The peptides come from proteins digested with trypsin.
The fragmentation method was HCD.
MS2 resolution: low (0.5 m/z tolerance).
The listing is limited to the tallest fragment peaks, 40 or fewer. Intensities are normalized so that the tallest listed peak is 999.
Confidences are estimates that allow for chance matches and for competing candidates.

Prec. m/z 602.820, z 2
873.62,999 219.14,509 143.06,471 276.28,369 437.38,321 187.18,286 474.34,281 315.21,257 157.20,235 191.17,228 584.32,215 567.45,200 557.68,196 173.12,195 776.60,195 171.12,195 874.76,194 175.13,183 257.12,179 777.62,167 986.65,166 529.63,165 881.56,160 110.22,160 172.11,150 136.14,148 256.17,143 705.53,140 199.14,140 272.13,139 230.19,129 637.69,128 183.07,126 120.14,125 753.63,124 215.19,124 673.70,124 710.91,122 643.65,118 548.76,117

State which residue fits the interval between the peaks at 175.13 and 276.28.
For a gap of 101.15, the match is threonine (T), with residue mass 101.05.

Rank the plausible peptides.
AFLPASQVDTR
Chance of being right: 0.99

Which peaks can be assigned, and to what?
imm F (120.14); y1-H2O (157.20); y1 (175.13); a2 (191.17); b2 (219.14); y2 (276.28); y8++ (437.38); y10++ (567.45); y6 (705.53); y7 (776.60); y8 (873.62); y8 M+1 (874.76); y9 (986.65)

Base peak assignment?
Peak m/z 873.62 -> y8: the last 8 residues (PASQVDTR), charge 1+.

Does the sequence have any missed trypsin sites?
None were missed.

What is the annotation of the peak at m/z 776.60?
What appears at m/z 776.60 is y7, namely the last 7 residues (ASQVDTR), charge 1+.